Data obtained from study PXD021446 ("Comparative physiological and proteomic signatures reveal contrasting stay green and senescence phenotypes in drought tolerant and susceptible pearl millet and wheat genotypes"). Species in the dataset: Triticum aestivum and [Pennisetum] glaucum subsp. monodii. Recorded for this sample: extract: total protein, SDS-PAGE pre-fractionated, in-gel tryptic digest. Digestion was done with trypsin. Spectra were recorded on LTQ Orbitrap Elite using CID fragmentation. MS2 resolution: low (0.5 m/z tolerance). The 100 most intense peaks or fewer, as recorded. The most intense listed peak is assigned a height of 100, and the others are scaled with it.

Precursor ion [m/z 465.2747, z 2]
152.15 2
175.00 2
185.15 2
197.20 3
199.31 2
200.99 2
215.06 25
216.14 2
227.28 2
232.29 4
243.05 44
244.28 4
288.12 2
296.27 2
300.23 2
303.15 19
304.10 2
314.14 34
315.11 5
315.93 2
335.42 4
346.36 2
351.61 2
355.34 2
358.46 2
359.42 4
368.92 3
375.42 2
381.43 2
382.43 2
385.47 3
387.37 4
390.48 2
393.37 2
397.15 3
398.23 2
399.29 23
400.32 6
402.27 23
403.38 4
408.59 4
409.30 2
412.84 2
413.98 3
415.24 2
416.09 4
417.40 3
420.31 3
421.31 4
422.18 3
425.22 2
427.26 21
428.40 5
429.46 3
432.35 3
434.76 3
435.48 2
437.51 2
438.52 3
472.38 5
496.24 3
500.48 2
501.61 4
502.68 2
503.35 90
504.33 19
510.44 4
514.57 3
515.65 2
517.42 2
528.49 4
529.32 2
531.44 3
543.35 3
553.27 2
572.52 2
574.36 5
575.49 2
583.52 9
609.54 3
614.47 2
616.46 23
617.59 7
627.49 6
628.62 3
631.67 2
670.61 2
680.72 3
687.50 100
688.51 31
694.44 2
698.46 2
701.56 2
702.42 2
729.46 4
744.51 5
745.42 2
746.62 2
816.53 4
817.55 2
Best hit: LEAITVAGR
Certainty: very high
Theoretical neutral mass: 928.5342 Da
Cleavages seen: 7 of 8
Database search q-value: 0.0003
Measured neutral mass: 928.535 Da
Matched peaks: [(215.06, "a2 or y2-NH3"), (232.29, "y2"), (243.05, "b2"), (303.15, "y3"), (314.14, "b3"), (399.29, "a4"), (402.27, "y4"), (403.38, "y4 M+1"), (427.26, "b4"), (428.40, "b4 M+1"), (503.35, "y5"), (504.33, "y5 M+1"), (528.49, "b5"), (529.32, "b5 M+1"), (616.46, "y6"), (617.59, "y6 M+1"), (627.49, "b6"), (628.62, "b6 M+1"), (687.50, "y7"), (688.51, "y7 M+1"), (698.46, "b7"), (816.53, "y8"), (817.55, "y8 M+1")]